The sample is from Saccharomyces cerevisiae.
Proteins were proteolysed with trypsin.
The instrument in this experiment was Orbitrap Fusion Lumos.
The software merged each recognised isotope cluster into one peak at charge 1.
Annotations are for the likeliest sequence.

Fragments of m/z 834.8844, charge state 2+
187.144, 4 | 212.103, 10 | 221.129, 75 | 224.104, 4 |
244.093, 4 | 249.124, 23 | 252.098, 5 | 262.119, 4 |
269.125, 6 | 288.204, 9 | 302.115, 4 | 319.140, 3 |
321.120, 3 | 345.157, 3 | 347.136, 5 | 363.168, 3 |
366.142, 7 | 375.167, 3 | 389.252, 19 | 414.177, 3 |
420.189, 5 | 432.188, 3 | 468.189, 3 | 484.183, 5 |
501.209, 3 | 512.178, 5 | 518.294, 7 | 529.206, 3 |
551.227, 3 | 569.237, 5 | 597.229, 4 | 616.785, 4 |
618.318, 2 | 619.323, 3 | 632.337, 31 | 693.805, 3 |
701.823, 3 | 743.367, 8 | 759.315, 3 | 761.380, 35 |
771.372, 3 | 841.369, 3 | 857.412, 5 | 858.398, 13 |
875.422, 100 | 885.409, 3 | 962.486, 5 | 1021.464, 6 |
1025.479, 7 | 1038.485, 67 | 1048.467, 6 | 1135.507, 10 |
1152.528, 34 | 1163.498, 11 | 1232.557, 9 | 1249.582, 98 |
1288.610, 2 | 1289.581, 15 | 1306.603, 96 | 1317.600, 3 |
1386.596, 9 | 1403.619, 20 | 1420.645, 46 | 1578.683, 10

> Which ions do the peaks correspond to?
y2 at 288.20; y3 at 389.25; y4 at 518.29; y5 at 632.34; y6 at 761.38; y7 at 875.42; y8 at 1038.49; y9 at 1152.53; y10 at 1249.58; y11 at 1306.60; y12 at 1420.65; b2 at 249.12; b3 at 363.17; b4 at 420.19; y6-H2O at 743.37; y7-H2O at 857.41; y7-NH3 at 858.40; y8-NH3 at 1021.46; y9-NH3 at 1135.51; y10-NH3 at 1232.56; y10-NH3²⁺ at 616.79; y11-NH3 at 1289.58; y12-NH3 at 1403.62; y12-H2O²⁺ at 701.82; b3-H2O at 345.16; a2 at 221.13; PN internal at 212.10; NE internal at 244.09; FN internal at 262.12; NGP internal at 269.13; FNG internal at 319.14; PNY internal at 375.17; GPNY internal at 432.19

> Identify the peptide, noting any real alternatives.
TFNGPNYNENETIR, probability 0.99

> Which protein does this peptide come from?
Acetyl-CoA carboxylase (ACC1, Q00955), residues 1277 to 1290.